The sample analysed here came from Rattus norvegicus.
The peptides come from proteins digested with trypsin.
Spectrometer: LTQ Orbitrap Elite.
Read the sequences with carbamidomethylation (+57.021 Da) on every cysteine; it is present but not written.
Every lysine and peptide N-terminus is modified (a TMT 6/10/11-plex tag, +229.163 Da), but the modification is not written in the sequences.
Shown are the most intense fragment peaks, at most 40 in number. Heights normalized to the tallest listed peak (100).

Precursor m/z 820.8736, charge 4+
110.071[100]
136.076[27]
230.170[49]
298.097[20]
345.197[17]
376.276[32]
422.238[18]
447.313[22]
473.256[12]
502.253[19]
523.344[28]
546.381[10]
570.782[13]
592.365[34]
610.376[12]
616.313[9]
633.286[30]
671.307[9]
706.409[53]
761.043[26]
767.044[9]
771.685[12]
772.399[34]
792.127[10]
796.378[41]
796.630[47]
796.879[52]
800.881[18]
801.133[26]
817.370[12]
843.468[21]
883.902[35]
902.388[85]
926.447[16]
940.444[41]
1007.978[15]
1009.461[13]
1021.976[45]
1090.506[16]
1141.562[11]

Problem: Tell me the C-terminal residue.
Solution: Residue: lysine (K).

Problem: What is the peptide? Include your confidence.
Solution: DQCPGDGPERPEAGAIYHCHNS(+79.97)FK, probability 0.99

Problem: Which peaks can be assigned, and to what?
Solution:
376.276  y1
523.344  y2
345.197  b1
473.256  b2
633.286  b3
902.388  b6
671.307  b10^2+
883.902  b15^2+
940.444  b16^2+
1021.976  b17^2+
1090.506  b18^2+
592.365  y3-98
706.409  y4-98
843.468  y5-98
422.238  y5-98^2+
502.253  y6-98^2+
570.782  y7-98^2+
796.378  parent-98^4+
298.097  int. HC
110.071  imm. H
136.076  imm. Y
230.170  intact tag
796.630  parent-98^4+ M+1
796.879  parent-98^4+ M+2

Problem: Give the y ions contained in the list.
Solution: y1 and y2.